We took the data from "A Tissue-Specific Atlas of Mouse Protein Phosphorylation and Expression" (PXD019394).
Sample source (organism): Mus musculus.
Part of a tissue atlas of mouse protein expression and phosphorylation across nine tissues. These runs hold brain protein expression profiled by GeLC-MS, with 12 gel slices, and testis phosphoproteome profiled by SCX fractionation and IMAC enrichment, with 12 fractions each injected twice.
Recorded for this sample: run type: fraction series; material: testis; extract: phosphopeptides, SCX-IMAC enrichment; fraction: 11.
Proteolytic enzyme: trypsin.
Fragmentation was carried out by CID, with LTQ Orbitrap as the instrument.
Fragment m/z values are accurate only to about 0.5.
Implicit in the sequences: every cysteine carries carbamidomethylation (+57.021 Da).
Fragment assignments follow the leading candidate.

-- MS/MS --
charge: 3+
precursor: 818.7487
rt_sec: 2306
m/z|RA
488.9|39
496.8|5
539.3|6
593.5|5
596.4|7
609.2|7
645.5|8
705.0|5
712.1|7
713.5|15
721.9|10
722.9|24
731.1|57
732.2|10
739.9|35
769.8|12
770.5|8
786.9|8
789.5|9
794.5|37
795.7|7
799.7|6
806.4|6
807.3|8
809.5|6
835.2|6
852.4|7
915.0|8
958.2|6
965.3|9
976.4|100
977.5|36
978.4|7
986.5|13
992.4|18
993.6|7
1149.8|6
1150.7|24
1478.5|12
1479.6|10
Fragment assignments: y5 539.3 | y6 +G 596.4 | y8 +PI 806.4 | y10 +P[Oxidation]G 976.4 | y10(2+) 488.9 | y19(2+) 915.0 | y20(2+) +S 958.2 | y21(2+) +G 986.5 | y25(2+) 1150.7 | b17 1478.5 | b17(2+) 739.9 | y8-17 789.5 | b8-18 609.2 | b17-18(2+) 731.1 | y10+i 977.5 | b17+i 1479.6
Top hit: GPP[Oxidation]GSAGSPGKDGLNGLP[Oxidation]GPIGPP[Oxidation]GPR - 0.30 or anything else - 0.70
Measured neutral mass: 2453.224 Da